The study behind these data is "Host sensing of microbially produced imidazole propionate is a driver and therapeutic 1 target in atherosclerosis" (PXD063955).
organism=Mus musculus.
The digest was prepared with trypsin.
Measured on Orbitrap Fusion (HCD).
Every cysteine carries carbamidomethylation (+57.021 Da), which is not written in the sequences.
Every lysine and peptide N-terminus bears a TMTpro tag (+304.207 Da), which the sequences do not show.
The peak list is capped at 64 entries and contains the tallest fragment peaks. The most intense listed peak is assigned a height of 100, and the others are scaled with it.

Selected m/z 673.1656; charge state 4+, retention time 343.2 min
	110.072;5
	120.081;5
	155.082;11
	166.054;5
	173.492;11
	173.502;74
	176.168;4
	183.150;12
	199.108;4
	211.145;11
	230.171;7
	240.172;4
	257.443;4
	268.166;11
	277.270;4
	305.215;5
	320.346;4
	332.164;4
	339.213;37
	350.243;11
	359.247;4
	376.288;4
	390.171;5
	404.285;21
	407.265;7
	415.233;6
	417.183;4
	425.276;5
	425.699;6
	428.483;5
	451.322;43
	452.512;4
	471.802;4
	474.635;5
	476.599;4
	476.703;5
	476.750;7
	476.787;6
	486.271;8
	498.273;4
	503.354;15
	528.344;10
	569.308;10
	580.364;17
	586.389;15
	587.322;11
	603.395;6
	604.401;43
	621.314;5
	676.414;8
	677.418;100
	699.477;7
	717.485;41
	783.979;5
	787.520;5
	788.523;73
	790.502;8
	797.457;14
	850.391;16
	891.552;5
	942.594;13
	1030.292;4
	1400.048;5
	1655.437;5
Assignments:
m/z 451.322: y1
m/z 580.364: y2
m/z 677.418: y3
m/z 339.213: y3++
m/z 790.502: y4
m/z 891.552: y5
m/z 404.285: b1
m/z 503.354: b2
m/z 604.401: b3
m/z 717.485: b4
m/z 788.523: b5
m/z 942.594: b7
m/z 586.389: b3-H2O
m/z 699.477: b4-H2O
m/z 376.288: a1
m/z 155.082: internal PG
m/z 183.150: internal PL-CO
m/z 199.108: internal TP
m/z 211.145: internal PL
m/z 268.166: internal PGL
m/z 415.233: internal PGLF
m/z 425.276: internal TPLL
m/z 486.271: internal PGLFA
m/z 587.322: internal PGLFAT
m/z 120.081: imm F
m/z 305.215: cleaved tag
Likeliest peptide: VVTIAPGLFATPLLTTLPEK
Match confidence: 99%
Theoretical neutral mass: 2688.6327 Da; Mass error: +0.2 ppm; Share of listed intensity explained: 64%; Bonds covered: 11 of 19; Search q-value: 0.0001; Protein's organism: Mus musculus; Observed mass: 2688.633 Da